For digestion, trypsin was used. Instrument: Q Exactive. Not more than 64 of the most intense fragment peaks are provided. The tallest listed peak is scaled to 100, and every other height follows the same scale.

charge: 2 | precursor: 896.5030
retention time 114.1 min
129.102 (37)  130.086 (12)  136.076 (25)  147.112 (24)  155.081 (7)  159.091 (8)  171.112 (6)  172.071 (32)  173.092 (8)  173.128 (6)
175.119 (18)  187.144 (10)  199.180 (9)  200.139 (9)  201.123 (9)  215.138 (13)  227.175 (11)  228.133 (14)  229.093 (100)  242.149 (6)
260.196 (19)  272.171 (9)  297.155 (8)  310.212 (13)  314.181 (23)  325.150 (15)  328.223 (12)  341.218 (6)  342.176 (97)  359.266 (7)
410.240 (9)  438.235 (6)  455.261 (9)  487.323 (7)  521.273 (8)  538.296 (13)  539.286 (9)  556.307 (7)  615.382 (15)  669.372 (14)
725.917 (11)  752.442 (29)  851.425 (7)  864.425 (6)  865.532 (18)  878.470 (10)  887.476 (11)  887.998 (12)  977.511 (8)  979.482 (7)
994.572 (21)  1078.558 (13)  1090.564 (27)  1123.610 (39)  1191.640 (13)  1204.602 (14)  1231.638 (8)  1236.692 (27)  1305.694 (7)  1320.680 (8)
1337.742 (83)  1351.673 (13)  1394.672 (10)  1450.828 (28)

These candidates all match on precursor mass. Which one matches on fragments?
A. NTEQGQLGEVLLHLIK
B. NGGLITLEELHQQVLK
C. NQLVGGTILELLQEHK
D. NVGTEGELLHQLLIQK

The answer is B. For the b and y ions, the match counts are 2 for A, 19 for B, 4 for C and 1 for D.

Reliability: 0.99
Explained peaks: 129.102 -> y1-H2O, 130.086 -> y1-NH3, 147.112 -> y1, 171.112 -> int. GL, 172.071 -> b2, 187.144 -> int. IT-CO, 199.180 -> int. LI-CO, 200.139 -> int. QV-CO, 215.138 -> int. IT, 227.175 -> int. LI, 228.133 -> int. QV, 229.093 -> b3, 260.196 -> y2, 310.212 -> int. LIT-H2O, 314.181 -> a4, 325.150 -> b4-NH3, 328.223 -> int. LIT, 341.218 -> int. QVL, 342.176 -> b4, 359.266 -> y3, 438.235 -> b5-NH3, 455.261 -> b5, 487.323 -> y4, 538.296 -> b6-H2O, 539.286 -> b6-NH3, 556.307 -> b6, 615.382 -> y5, 669.372 -> y11^2, 725.917 -> y12^2, 752.442 -> y6, 865.532 -> y7, 994.572 -> y8, 1123.610 -> y9, 1236.692 -> y10, 1337.742 -> y11, 1450.828 -> y12